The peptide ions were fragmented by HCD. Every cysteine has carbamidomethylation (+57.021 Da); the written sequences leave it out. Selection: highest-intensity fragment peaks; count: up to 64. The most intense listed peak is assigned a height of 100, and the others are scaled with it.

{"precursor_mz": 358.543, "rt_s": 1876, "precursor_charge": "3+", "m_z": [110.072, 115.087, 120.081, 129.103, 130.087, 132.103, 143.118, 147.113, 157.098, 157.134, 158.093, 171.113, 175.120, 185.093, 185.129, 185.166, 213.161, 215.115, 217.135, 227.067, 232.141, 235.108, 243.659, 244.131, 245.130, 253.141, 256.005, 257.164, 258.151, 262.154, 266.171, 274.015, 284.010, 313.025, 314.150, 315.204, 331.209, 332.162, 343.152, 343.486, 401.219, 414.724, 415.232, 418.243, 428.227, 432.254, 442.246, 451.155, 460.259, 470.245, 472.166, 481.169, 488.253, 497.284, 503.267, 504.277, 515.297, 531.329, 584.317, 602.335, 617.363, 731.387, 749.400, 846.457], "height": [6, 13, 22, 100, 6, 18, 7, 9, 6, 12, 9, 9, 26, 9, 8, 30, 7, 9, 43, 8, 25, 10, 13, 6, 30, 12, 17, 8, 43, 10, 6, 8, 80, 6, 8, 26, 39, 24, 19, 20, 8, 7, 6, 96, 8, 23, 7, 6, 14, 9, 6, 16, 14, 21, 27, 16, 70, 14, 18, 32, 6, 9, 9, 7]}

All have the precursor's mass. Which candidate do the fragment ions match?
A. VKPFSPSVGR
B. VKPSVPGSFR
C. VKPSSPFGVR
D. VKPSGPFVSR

(A)

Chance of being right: 0.99
Peak assignments:
120.081 F immonium
158.093 y1-NH3
175.120 y1
215.115 y2-NH3
232.141 y2
244.131 int SVG
258.151 y5 2+
314.150 int PFS-H2O
331.209 y3
332.162 int PFS
401.219 y4-NH3
414.724 y8-H2O 2+
418.243 y4
460.259 int KPFS
497.284 y5-H2O
515.297 y5
584.317 y6-H2O
602.335 y6
731.387 y7-H2O
749.400 y7
846.457 y8